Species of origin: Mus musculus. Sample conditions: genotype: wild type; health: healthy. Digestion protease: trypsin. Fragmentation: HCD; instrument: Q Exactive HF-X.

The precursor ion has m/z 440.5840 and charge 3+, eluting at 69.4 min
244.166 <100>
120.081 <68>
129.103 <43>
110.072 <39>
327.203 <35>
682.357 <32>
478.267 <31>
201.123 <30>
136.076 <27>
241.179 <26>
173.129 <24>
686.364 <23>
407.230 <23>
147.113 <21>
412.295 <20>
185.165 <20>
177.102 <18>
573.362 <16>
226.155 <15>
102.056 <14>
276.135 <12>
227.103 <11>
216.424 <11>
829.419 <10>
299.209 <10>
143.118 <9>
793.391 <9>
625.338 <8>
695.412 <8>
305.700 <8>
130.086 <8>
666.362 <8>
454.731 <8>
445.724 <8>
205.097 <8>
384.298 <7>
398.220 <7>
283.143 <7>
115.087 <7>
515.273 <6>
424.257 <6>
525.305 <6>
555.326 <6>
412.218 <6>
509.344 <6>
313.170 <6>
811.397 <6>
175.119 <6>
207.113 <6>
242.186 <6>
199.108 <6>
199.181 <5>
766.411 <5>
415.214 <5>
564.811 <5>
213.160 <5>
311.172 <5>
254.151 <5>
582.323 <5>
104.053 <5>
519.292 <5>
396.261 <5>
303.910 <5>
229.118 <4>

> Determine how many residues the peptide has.
Residue count: 12.

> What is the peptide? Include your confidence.
IKGLPEGFAYPK
Reliability: firm

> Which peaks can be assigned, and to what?
Imm-E at 102.056, Imm-F at 120.081, y1-H2O at 129.103, y1-NH3 at 130.086, Imm-Y at 136.076, y1 at 147.113, GF-CO internal at 177.102, PE-CO internal at 199.108, GF internal at 205.097, y2-H2O at 226.155, PE internal at 227.103, b2 at 242.186, y2 at 244.166, GFA internal at 276.135, b3 at 299.209, y5++ at 313.170, a4 at 384.298, KGLP internal at 396.261, y3 at 407.230, b4 at 412.295, y8-H2O++ at 445.724, y8++ at 454.731, y4 at 478.267, b5 at 509.344, y5 at 625.338, y6 at 682.357, b7 at 695.412, y7-H2O at 793.391, y7 at 811.397

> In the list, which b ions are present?
b2, b3, b4, b5 and b7.

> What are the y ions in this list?
y1, y2, y3, y4, y5, y6, y7 and y8.